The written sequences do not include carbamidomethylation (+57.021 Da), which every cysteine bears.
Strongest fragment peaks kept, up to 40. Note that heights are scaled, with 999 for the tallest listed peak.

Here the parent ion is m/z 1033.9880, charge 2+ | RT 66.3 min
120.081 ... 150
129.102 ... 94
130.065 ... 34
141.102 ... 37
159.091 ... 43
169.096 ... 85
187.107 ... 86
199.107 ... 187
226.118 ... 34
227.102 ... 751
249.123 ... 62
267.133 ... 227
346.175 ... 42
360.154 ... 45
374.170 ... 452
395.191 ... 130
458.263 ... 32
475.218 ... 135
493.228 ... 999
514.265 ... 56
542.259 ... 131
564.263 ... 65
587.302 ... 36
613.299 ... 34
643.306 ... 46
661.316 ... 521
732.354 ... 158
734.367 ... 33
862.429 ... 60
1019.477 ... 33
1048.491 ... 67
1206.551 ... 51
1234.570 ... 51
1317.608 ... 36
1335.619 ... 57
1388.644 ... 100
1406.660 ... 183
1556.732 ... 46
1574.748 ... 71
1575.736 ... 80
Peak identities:
267.13  y2
493.23  y4
564.26  y5
661.32  y6
732.35  y7
1019.48  y9
458.26  b4
587.30  b5
734.37  b6
862.43  b7
1048.49  b9
1234.57  b10
1335.62  b11
1406.66  b12
1574.75  b14
249.12  y2-H2O
475.22  y4-H2O
643.31  y6-H2O
1317.61  b11-H2O
1388.64  b12-H2O
1556.73  b14-H2O
141.10  internal AP-CO
169.10  internal AP
199.11  internal PE-CO
227.10  internal PE
374.17  internal PEF
395.19  internal PAPE
542.26  internal PAPEF
120.08  imm F
159.09  imm W
Putative peptide: VTKEEFQGEWTAPAPEFT (very strong)
Molecular formula: C95H135N21O31 | Calculated mass: 2065.9633 Da | Mass error: -0.9 ppm | Explained intensity: 90% | Backbone bonds with an ion: 11 of 17 | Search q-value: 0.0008 | Taxon: Mus musculus | Residues the ladder does not order: V1-E4, G8-E9, P15-E16, F17-T18

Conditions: The specimen is from Mus musculus. No protease was added before measurement. The data come from Q Exactive.